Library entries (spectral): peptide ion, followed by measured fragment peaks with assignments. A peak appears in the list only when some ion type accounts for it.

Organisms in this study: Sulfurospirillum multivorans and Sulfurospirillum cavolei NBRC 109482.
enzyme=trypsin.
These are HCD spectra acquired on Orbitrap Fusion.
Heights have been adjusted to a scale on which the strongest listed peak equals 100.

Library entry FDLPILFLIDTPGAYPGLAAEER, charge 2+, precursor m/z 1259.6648
[120.081, 9] immonium F
[136.076, 6] immonium Y
[175.119, 7] y1+
[183.149, 16] internal-LP-CO
[211.144, 21] internal-LP
[263.102, 9] b2+
[304.161, 11] y2+
[324.228, 20] internal-LPI
[374.243, 8] internal-ILF
[376.186, 13] b3+
[439.255, 6] internal-DLPI
[471.297, 19] internal-PILF
[473.239, 19] b4+
[504.241, 10] y4+
[558.329, 10] a5+
[575.279, 9] y5+
[584.381, 16] internal-PILFL
[586.324, 22] b5+
[671.415, 6] a6+
[697.464, 15] internal-PILFLI
[699.408, 22] b6+
[818.483, 8] a7+
[842.437, 44] y8+
[846.477, 32] b7+
[941.551, 5] b8-H2O+
[959.560, 19] b8+
[1005.501, 16] y9+
[1072.649, 6] b9+
[1133.559, 9] y11+
[1230.612, 100] y12+
[1288.725, 6] b11+
[1331.659, 36] y13+
[1428.681, 7] y14-H2O+
[1446.689, 48] y14+
[1559.773, 30] y15+
[1672.852, 16] y16+
[1819.918, 12] y17+
Probability: 0.99

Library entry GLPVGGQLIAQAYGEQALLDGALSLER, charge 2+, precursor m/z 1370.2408
[169.133, 19] internal-PV-CO
[175.119, 24] y1+
[197.128, 13] internal-PV
[243.109, 9] internal-GGQ
[254.150, 7] internal-PVG
[268.165, 24] b3+
[304.162, 16] y2+
[311.171, 13] internal-PVGG
[339.239, 7] a4+
[356.193, 16] internal-GGQL
[367.234, 8] b4+
[417.246, 18] y3+
[424.256, 12] b5+
[439.230, 48] internal-PVGGQ
[481.277, 8] b6+
[504.278, 47] y4+
[552.314, 55] internal-PVGGQL
[581.342, 9] a7+
[592.308, 8] b7-NH3+
[609.336, 24] b7+
[617.362, 26] y5+
[688.400, 7] y6+
[694.424, 18] a8+
[704.411, 8] b8-H2O+
[705.390, 7] b8-NH3+
[722.420, 53] b8+
[745.421, 100] y7+
[807.510, 16] a9+
[818.472, 7] b9-NH3+
[835.504, 37] b9+
[860.448, 55] y8+
[906.542, 22] b10+
[973.532, 45] y9+
[1034.600, 17] b11+
[1086.616, 33] y10+
[1105.637, 15] b12+
[1157.652, 28] y11+
[1268.701, 12] b13+
[1276.677, 14] y25-NH3++
[1285.186, 58] y25++
[1414.755, 9] y13+
[1471.776, 50] y14+
[1634.838, 38] y15+
[1705.874, 33] y16+
[1833.937, 13] y17+
[1904.971, 37] y18+
Probability: 0.99